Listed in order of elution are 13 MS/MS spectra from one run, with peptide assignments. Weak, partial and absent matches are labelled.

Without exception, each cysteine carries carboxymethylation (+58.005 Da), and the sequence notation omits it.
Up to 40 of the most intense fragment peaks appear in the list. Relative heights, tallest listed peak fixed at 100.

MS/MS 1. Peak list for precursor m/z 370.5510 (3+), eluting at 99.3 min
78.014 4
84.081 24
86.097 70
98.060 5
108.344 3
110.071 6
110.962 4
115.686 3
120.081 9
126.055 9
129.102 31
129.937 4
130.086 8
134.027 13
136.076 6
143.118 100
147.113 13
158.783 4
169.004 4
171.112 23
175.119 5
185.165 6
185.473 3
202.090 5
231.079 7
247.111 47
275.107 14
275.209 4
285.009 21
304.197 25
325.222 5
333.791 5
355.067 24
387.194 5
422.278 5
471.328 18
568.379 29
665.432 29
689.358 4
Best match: AVLCPPPVKK
Reliability: 0.99
Measured neutral mass: 1108.631 Da | Order not shown by the fragments: A1-V2, L3-C4, P7-V8
Marked peaks:
78.014 4 unknown
84.081 24 immonium K-NH3
86.097 70 immonium L/I
98.060 5 unknown
108.344 3 unknown
110.071 6 unknown
110.962 4 unknown
115.686 3 unknown
120.081 9 unknown
126.055 9 unknown
129.102 31 y1-H2O
129.937 4 unknown
130.086 8 y1-NH3
134.027 13 unknown
136.076 6 unknown
143.118 100 a2
147.113 13 y1
158.783 4 unknown
169.004 4 unknown
171.112 23 b2
175.119 5 unknown
185.165 6 unknown
185.473 3 unknown
202.090 5 unknown
231.079 7 unknown
247.111 47 int LC-CO
275.107 14 int LC
275.209 4 y2
285.009 21 unknown
304.197 25 unknown
325.222 5 int PVK
333.791 5 unknown
355.067 24 unknown
387.194 5 unknown
422.278 5 int PPVK
471.328 18 y4
568.379 29 y5
665.432 29 y6
689.358 4 unknown

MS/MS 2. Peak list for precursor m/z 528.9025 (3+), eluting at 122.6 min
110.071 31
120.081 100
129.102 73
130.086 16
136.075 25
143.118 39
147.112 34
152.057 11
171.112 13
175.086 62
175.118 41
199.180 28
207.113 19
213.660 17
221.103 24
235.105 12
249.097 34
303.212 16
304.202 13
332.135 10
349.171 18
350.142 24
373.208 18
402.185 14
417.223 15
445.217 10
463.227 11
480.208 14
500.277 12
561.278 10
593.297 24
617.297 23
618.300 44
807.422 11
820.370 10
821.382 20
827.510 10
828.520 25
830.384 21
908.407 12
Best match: AVGGICQDYDSDKR
Reliability: 0.60
Measured neutral mass: 1583.686 Da
Marked peaks:
110.071 31 unknown
120.081 100 unknown
129.102 73 unknown
130.086 16 unknown
136.075 25 immonium Y
143.118 39 a2
147.112 34 unknown
152.057 11 unknown
171.112 13 b2
175.086 62 unknown
175.118 41 y1
199.180 28 unknown
207.113 19 unknown
213.660 17 unknown
221.103 24 unknown
235.105 12 unknown
249.097 34 unknown
303.212 16 y2
304.202 13 unknown
332.135 10 unknown
349.171 18 unknown
350.142 24 unknown
373.208 18 unknown
402.185 14 unknown
417.223 15 unknown
445.217 10 unknown
463.227 11 unknown
480.208 14 unknown
500.277 12 unknown
561.278 10 unknown
593.297 24 unknown
617.297 23 unknown
618.300 44 unknown
807.422 11 unknown
820.370 10 unknown
821.382 20 unknown
827.510 10 unknown
828.520 25 unknown
830.384 21 unknown
908.407 12 unknown

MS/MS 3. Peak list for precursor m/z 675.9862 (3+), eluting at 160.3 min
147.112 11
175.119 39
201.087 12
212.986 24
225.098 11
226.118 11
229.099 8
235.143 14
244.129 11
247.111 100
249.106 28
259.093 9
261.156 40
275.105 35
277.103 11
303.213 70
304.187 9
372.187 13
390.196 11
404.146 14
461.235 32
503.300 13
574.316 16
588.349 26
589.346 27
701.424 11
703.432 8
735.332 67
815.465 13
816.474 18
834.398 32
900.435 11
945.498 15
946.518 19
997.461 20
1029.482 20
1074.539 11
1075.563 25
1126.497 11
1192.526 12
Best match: KVDKNDEAEYVCIAENK
Reliability: 0.99
Protein match: Neural cell adhesion molecule 1 (NCAM1, A0A2R8PJF0) | Taxon: Callithrix jacchus | Measured neutral mass: 2024.937 Da | Order not shown by the fragments: K1-A8
Marked peaks:
147.112 11 y1
175.119 39 unknown
201.087 12 unknown
212.986 24 unknown
225.098 11 unknown
226.118 11 unknown
229.099 8 unknown
235.143 14 unknown
244.129 11 y2-NH3
247.111 100 unknown
249.106 28 unknown
259.093 9 unknown
261.156 40 y2
275.105 35 unknown
277.103 11 unknown
303.213 70 unknown
304.187 9 unknown
372.187 13 y3-H2O
390.196 11 y3
404.146 14 unknown
461.235 32 y4
503.300 13 unknown
574.316 16 y5
588.349 26 unknown
589.346 27 unknown
701.424 11 unknown
703.432 8 unknown
735.332 67 y6
815.465 13 unknown
816.474 18 unknown
834.398 32 y7
900.435 11 b8
945.498 15 unknown
946.518 19 unknown
997.461 20 y8
1029.482 20 b9
1074.539 11 unknown
1075.563 25 unknown
1126.497 11 y9
1192.526 12 b10

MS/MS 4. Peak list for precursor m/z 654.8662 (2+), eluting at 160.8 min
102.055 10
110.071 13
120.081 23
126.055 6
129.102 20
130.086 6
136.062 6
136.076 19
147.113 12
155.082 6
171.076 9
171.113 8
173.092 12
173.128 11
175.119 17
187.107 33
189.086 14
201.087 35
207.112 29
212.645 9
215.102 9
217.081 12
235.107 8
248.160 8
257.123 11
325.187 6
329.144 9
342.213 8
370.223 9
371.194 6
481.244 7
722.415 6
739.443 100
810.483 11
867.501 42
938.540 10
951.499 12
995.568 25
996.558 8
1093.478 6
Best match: AELGAGAPPAVVTR
Reliability: 0.99
Protein match: MAP7 domain containing 1 (MAP7D1, A0A5F4W0Y0) | Taxon: Callithrix jacchus | Measured neutral mass: 1307.718 Da | Order not shown by the fragments: A1-E2, P8-T13
Marked peaks:
102.055 10 immonium E
110.071 13 unknown
120.081 23 unknown
126.055 6 unknown
129.102 20 unknown
130.086 6 unknown
136.062 6 unknown
136.076 19 unknown
147.113 12 unknown
155.082 6 unknown
171.076 9 unknown
171.113 8 int LG
173.092 12 a2
173.128 11 unknown
175.119 17 y1
187.107 33 unknown
189.086 14 unknown
201.087 35 b2
207.112 29 unknown
212.645 9 unknown
215.102 9 unknown
217.081 12 unknown
235.107 8 unknown
248.160 8 unknown
257.123 11 int GAGA
325.187 6 unknown
329.144 9 unknown
342.213 8 unknown
370.223 9 y7++
371.194 6 b4
481.244 7 b6-H2O
722.415 6 y7-NH3
739.443 100 y7
810.483 11 y8
867.501 42 y9
938.540 10 y10
951.499 12 unknown
995.568 25 y11
996.558 8 unknown
1093.478 6 unknown

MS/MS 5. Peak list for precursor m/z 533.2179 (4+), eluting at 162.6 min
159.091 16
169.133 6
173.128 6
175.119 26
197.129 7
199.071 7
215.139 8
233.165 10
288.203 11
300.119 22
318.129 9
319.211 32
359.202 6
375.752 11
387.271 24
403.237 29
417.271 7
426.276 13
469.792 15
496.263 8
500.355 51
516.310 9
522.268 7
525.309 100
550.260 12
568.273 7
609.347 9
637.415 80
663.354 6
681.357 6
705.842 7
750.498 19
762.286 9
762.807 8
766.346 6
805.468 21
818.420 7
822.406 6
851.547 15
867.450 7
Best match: EGYAWAEDKEHCEEYGR
Reliability: 0.60
Measured neutral mass: 2128.842 Da
Marked peaks:
159.091 16 immonium W
169.133 6 unknown
173.128 6 unknown
175.119 26 y1
197.129 7 unknown
199.071 7 unknown
215.139 8 unknown
233.165 10 unknown
288.203 11 unknown
300.119 22 unknown
318.129 9 unknown
319.211 32 unknown
359.202 6 unknown
375.752 11 unknown
387.271 24 unknown
403.237 29 unknown
417.271 7 unknown
426.276 13 unknown
469.792 15 unknown
496.263 8 unknown
500.355 51 unknown
516.310 9 unknown
522.268 7 unknown
525.309 100 unknown
550.260 12 unknown
568.273 7 unknown
609.347 9 unknown
637.415 80 unknown
663.354 6 unknown
681.357 6 unknown
705.842 7 unknown
750.498 19 unknown
762.286 9 unknown
762.807 8 unknown
766.346 6 unknown
805.468 21 unknown
818.420 7 unknown
822.406 6 unknown
851.547 15 unknown
867.450 7 unknown

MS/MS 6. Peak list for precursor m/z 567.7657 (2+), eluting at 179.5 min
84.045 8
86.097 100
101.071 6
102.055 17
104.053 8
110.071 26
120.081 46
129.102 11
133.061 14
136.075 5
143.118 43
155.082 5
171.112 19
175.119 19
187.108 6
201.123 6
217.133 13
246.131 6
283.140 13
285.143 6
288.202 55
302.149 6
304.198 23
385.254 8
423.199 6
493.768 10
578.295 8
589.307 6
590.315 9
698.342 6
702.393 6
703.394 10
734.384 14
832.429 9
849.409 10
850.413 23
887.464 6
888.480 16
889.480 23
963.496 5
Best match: VSECSWPIR
Reliability: 0.95
Measured neutral mass: 1133.517 Da | Order not shown by the fragments: V1-S2, E3-W6
Marked peaks:
84.045 8 immonium E-H2O
86.097 100 immonium L/I
101.071 6 unknown
102.055 17 immonium E
104.053 8 unknown
110.071 26 unknown
120.081 46 unknown
129.102 11 unknown
133.061 14 unknown
136.075 5 unknown
143.118 43 unknown
155.082 5 unknown
171.112 19 unknown
175.119 19 y1
187.108 6 b2
201.123 6 unknown
217.133 13 unknown
246.131 6 unknown
283.140 13 unknown
285.143 6 unknown
288.202 55 y2
302.149 6 unknown
304.198 23 unknown
385.254 8 y3
423.199 6 unknown
493.768 10 unknown
578.295 8 unknown
589.307 6 unknown
590.315 9 unknown
698.342 6 unknown
702.393 6 unknown
703.394 10 unknown
734.384 14 unknown
832.429 9 unknown
849.409 10 unknown
850.413 23 unknown
887.464 6 unknown
888.480 16 unknown
889.480 23 unknown
963.496 5 unknown

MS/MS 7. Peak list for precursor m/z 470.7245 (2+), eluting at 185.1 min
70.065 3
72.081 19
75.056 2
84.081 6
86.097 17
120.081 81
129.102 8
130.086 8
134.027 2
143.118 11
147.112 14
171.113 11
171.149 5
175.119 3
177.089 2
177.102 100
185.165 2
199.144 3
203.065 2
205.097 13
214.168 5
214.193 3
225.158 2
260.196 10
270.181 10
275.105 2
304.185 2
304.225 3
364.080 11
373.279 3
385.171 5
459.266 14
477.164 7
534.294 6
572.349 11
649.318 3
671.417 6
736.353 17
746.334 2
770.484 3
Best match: GFSDCLLK
Reliability: 0.99
Measured neutral mass: 939.434 Da | Order not shown by the fragments: G1-F2
Marked peaks:
70.065 3 unknown
72.081 19 unknown
75.056 2 unknown
84.081 6 immonium K-NH3
86.097 17 immonium L/I
120.081 81 immonium F
129.102 8 y1-H2O
130.086 8 y1-NH3
134.027 2 unknown
143.118 11 unknown
147.112 14 y1
171.113 11 unknown
171.149 5 unknown
175.119 3 unknown
177.089 2 unknown
177.102 100 a2
185.165 2 unknown
199.144 3 unknown
203.065 2 int SD
205.097 13 b2
214.168 5 unknown
214.193 3 unknown
225.158 2 unknown
260.196 10 y2
270.181 10 unknown
275.105 2 int CL
304.185 2 unknown
304.225 3 unknown
364.080 11 int SDC
373.279 3 y3
385.171 5 unknown
459.266 14 unknown
477.164 7 int SDCL
534.294 6 y4
572.349 11 unknown
649.318 3 y5
671.417 6 unknown
736.353 17 y6
746.334 2 unknown
770.484 3 unknown

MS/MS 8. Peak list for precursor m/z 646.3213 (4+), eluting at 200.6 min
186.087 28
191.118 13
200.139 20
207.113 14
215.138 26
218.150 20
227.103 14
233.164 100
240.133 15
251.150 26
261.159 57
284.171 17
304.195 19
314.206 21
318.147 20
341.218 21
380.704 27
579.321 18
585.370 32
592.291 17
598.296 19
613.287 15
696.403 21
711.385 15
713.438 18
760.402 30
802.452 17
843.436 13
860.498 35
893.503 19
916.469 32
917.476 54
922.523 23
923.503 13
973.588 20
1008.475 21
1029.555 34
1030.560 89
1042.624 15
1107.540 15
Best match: LAHEFLQNFCAGNQQNQALLHK
Reliability: 0.60
Measured neutral mass: 2581.256 Da
Marked peaks:
186.087 28 unknown
191.118 13 unknown
200.139 20 unknown
207.113 14 unknown
215.138 26 unknown
218.150 20 unknown
227.103 14 unknown
233.164 100 unknown
240.133 15 unknown
251.150 26 unknown
261.159 57 unknown
284.171 17 y2
304.195 19 unknown
314.206 21 unknown
318.147 20 unknown
341.218 21 unknown
380.704 27 unknown
579.321 18 unknown
585.370 32 unknown
592.291 17 unknown
598.296 19 b5
613.287 15 unknown
696.403 21 unknown
711.385 15 b6
713.438 18 unknown
760.402 30 unknown
802.452 17 unknown
843.436 13 unknown
860.498 35 unknown
893.503 19 unknown
916.469 32 unknown
917.476 54 unknown
922.523 23 unknown
923.503 13 unknown
973.588 20 unknown
1008.475 21 unknown
1029.555 34 unknown
1030.560 89 unknown
1042.624 15 unknown
1107.540 15 unknown

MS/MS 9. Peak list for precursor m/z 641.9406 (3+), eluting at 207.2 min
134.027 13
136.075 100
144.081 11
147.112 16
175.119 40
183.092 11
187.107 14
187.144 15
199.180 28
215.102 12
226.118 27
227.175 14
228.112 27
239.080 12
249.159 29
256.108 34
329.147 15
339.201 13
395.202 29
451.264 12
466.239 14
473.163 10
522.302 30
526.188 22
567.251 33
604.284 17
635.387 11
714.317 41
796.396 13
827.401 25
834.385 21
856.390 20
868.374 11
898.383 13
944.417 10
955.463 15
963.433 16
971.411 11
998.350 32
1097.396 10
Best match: HDGSEPCVDVLFGDGYR
Reliability: 0.90
Measured neutral mass: 1922.800 Da | Order not shown by the fragments: H1-E5, P6-D9, G13-D14, G15-Y16
Marked peaks:
134.027 13 unknown
136.075 100 immonium Y
144.081 11 unknown
147.112 16 unknown
175.119 40 y1
183.092 11 unknown
187.107 14 unknown
187.144 15 unknown
199.180 28 unknown
215.102 12 unknown
226.118 27 unknown
227.175 14 unknown
228.112 27 unknown
239.080 12 unknown
249.159 29 unknown
256.108 34 unknown
329.147 15 unknown
339.201 13 unknown
395.202 29 y3
451.264 12 unknown
466.239 14 unknown
473.163 10 unknown
522.302 30 unknown
526.188 22 b5
567.251 33 y5
604.284 17 unknown
635.387 11 unknown
714.317 41 y6
796.396 13 unknown
827.401 25 y7
834.385 21 unknown
856.390 20 unknown
868.374 11 unknown
898.383 13 unknown
944.417 10 unknown
955.463 15 unknown
963.433 16 unknown
971.411 11 unknown
998.350 32 b9
1097.396 10 unknown

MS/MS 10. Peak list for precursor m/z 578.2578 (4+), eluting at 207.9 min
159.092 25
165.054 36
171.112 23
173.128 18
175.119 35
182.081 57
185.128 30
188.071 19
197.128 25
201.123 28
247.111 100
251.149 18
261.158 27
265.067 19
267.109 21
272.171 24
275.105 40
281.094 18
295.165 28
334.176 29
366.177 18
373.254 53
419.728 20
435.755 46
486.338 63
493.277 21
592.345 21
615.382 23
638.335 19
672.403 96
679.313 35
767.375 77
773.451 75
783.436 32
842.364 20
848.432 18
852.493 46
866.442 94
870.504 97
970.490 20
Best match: MCFVDPVRQCAECALVSHK
Reliability: 0.60
Measured neutral mass: 2309.002 Da
Marked peaks:
159.092 25 unknown
165.054 36 unknown
171.112 23 unknown
173.128 18 unknown
175.119 35 unknown
182.081 57 unknown
185.128 30 unknown
188.071 19 unknown
197.128 25 unknown
201.123 28 unknown
247.111 100 unknown
251.149 18 unknown
261.158 27 unknown
265.067 19 a2
267.109 21 unknown
272.171 24 unknown
275.105 40 unknown
281.094 18 unknown
295.165 28 unknown
334.176 29 unknown
366.177 18 unknown
373.254 53 unknown
419.728 20 unknown
435.755 46 unknown
486.338 63 unknown
493.277 21 unknown
592.345 21 unknown
615.382 23 unknown
638.335 19 unknown
672.403 96 unknown
679.313 35 unknown
767.375 77 unknown
773.451 75 unknown
783.436 32 unknown
842.364 20 unknown
848.432 18 unknown
852.493 46 unknown
866.442 94 unknown
870.504 97 unknown
970.490 20 unknown

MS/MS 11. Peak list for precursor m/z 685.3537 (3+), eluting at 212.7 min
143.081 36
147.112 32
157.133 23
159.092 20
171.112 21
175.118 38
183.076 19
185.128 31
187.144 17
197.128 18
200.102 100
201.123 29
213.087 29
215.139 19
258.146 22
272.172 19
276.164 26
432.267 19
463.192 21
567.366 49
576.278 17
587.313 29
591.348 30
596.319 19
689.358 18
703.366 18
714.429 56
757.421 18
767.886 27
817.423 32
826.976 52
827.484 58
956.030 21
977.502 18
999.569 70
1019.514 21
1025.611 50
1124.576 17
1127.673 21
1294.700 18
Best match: VGTYVEVDMFGLPVDTRR
Reliability: 0.90
Measured neutral mass: 2053.039 Da | Order not shown by the fragments: V1-T3, V7-D8, M9-D15, T16-R17
Marked peaks:
143.081 36 unknown
147.112 32 unknown
157.133 23 unknown
159.092 20 unknown
171.112 21 unknown
175.118 38 y1
183.076 19 unknown
185.128 31 unknown
187.144 17 unknown
197.128 18 unknown
200.102 100 unknown
201.123 29 unknown
213.087 29 unknown
215.139 19 unknown
258.146 22 b3
272.172 19 unknown
276.164 26 unknown
432.267 19 y3
463.192 21 unknown
567.366 49 unknown
576.278 17 unknown
587.313 29 y10-H2O++
591.348 30 unknown
596.319 19 y10++
689.358 18 unknown
703.366 18 y12++
714.429 56 unknown
757.421 18 unknown
767.886 27 y13++
817.423 32 y14++
826.976 52 unknown
827.484 58 unknown
956.030 21 unknown
977.502 18 unknown
999.569 70 unknown
1019.514 21 unknown
1025.611 50 unknown
1124.576 17 unknown
1127.673 21 unknown
1294.700 18 unknown

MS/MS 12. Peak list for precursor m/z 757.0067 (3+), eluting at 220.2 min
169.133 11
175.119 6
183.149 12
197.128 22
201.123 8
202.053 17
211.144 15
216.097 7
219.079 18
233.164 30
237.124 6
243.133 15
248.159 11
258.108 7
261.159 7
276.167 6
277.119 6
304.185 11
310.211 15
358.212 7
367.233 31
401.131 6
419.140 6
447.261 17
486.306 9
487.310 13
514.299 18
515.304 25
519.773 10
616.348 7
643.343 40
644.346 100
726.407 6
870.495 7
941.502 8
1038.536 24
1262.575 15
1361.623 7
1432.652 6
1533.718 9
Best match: AM[Oxidation]SDDTVTAVCCTLHEVITK
Reliability: 0.90
Measured neutral mass: 2267.998 Da | Order not shown by the fragments: A1-M2, S3-V7, C11-L14, H15-I18, T19-K20
Marked peaks:
169.133 11 unknown
175.119 6 unknown
183.149 12 unknown
197.128 22 unknown
201.123 8 unknown
202.053 17 unknown
211.144 15 unknown
216.097 7 unknown
219.079 18 b2
233.164 30 unknown
237.124 6 unknown
243.133 15 unknown
248.159 11 y2
258.108 7 unknown
261.159 7 unknown
276.167 6 unknown
277.119 6 unknown
304.185 11 unknown
310.211 15 unknown
358.212 7 unknown
367.233 31 unknown
401.131 6 unknown
419.140 6 unknown
447.261 17 unknown
486.306 9 unknown
487.310 13 unknown
514.299 18 unknown
515.304 25 unknown
519.773 10 unknown
616.348 7 unknown
643.343 40 unknown
644.346 100 unknown
726.407 6 y6
870.495 7 unknown
941.502 8 unknown
1038.536 24 unknown
1262.575 15 y10
1361.623 7 y11
1432.652 6 y12
1533.718 9 y13

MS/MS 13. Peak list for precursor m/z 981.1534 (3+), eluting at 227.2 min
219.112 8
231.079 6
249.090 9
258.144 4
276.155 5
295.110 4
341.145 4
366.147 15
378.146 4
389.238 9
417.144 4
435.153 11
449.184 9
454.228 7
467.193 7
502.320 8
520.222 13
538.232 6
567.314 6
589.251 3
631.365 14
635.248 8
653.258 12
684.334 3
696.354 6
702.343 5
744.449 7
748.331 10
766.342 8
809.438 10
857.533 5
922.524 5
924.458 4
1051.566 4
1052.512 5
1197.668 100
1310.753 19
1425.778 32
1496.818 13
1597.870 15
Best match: AFVNPFPDYEAAAGALLAAGAAEETGYVR
Reliability: 0.60
Alternative assignments: SHAVTM[Oxidation]FEVGKLSDESLDSFLIELEK selected as M+1 [0.05]
Measured neutral mass: 2940.438 Da
Marked peaks (best match):
219.112 8 b2
231.079 6 unknown
249.090 9 unknown
258.144 4 unknown
276.155 5 unknown
295.110 4 unknown
341.145 4 unknown
366.147 15 unknown
378.146 4 unknown
389.238 9 unknown
417.144 4 unknown
435.153 11 unknown
449.184 9 unknown
454.228 7 unknown
467.193 7 unknown
502.320 8 unknown
520.222 13 unknown
538.232 6 unknown
567.314 6 unknown
589.251 3 unknown
631.365 14 unknown
635.248 8 unknown
653.258 12 unknown
684.334 3 unknown
696.354 6 unknown
702.343 5 unknown
744.449 7 unknown
748.331 10 unknown
766.342 8 unknown
809.438 10 unknown
857.533 5 unknown
922.524 5 unknown
924.458 4 y8
1051.566 4 unknown
1052.512 5 y10
1197.668 100 unknown
1310.753 19 unknown
1425.778 32 unknown
1496.818 13 unknown
1597.870 15 unknown

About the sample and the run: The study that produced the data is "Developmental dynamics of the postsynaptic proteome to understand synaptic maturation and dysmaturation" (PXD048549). The study's record names Callithrix jacchus and Mus musculus. Experimental condition: health: normal; time: adult; extract: postsynaptic density fraction. Protein cleavage by trypsin. Acquisition: HCD on Q Exactive HF-X.